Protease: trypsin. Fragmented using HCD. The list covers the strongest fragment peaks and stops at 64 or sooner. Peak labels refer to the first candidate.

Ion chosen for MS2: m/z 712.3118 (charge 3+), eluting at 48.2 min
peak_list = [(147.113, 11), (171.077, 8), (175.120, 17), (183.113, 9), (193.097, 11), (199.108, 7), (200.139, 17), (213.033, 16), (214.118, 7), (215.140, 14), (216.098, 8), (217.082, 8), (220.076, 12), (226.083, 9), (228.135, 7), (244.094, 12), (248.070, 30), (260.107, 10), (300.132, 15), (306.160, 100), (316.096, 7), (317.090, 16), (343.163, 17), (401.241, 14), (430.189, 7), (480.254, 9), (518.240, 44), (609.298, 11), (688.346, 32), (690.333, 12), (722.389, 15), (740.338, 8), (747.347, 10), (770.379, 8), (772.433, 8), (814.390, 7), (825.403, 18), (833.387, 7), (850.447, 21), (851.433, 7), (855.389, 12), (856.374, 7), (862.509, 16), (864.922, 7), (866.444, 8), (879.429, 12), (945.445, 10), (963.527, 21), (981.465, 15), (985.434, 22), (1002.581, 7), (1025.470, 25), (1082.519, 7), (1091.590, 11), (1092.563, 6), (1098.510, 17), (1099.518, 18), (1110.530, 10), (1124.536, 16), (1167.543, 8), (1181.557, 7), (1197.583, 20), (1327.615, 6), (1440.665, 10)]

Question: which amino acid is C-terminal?
Arginine, R.

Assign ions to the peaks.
{"y1 +R": 175.120, "y2 +M": 306.160, "y4 +PD": 518.240, "y6 +GI": 688.346, "y7 +H": 825.403, "y8 +C[Carbamidomethyl]": 985.434, "y9 +I": 1098.510, "y10 +V": 1197.583, "y12 +NE": 1440.665, "y13(2+) +V": 770.379, "b2 +SC[Carbamidomethyl]": 248.070, "a2": 220.076, "int(VNE)": 343.163, "y9+i": 1099.518}

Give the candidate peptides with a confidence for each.
SC[Carbamidomethyl]C[Carbamidomethyl]TSVNEVIC[Carbamidomethyl]HGIPDMR
Conf.: 0.99

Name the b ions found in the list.
b2.